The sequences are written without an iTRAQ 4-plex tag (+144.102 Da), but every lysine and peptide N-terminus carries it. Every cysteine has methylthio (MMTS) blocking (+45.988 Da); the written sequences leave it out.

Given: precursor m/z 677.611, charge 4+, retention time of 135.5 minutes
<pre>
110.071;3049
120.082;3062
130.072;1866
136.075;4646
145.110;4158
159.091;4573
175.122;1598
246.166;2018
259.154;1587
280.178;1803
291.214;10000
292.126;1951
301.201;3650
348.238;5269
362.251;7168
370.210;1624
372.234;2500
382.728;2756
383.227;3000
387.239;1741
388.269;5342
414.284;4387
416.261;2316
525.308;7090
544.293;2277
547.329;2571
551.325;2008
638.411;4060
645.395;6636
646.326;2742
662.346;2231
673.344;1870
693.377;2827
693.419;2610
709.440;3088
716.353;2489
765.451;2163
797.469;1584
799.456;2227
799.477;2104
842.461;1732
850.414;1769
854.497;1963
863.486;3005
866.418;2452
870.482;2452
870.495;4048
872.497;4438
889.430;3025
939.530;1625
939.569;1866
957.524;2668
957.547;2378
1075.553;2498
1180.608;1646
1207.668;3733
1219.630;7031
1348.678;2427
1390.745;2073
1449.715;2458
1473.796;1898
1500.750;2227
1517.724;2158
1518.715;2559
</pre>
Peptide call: NKNPGASFDETSWLYALYAK
Conf.: almost certain
Formula: C117[13C]9H187N28[15N]3O35
Theoretical neutral mass: 2706.4019 Da
Share of listed intensity explained: 47%
Backbone bonds with an ion: 14 of 19
Protein match: Lipoprotein (DN052_11915, A0A2W1KH54)
Stretches of unproven order: K2-N3, P4-G5, F8-D9, S12-L14
Assigned peaks: y(1) 291.214, y(2) 362.251, y(3) 525.308, y(4) 638.411, y(5) 709.440, y(6) 872.497, b(1) 259.154, b(3) 645.395, b(5) 799.477, b(6) 870.495, b(7) 957.524, b(9) 1219.630, b(10) 1348.678, b(11) 1449.715, b(7)-H2O 939.530, b(8)-NH3 2+ 544.293, b(11)-H2O 2+ 716.353, b(12)-H2O 1518.715, precursor-NH3 4+ 673.344, imm(F) 120.082, imm(Y) 136.075, imm(W) 159.091, intact tag 145.110

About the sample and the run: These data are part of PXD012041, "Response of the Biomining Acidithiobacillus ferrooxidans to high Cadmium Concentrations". The origin of the sample is Acidithiobacillus ferrooxidans ATCC 53993. Sample details: strain: ATCC 53993; material: cells; itraq mix: control (114), adapted to 100 mM CdSO4 (115), 60 min shock in 75 mM CdSO4 (116). Digestion: trypsin. Measurements were performed with TripleTOF 5600 as the instrument.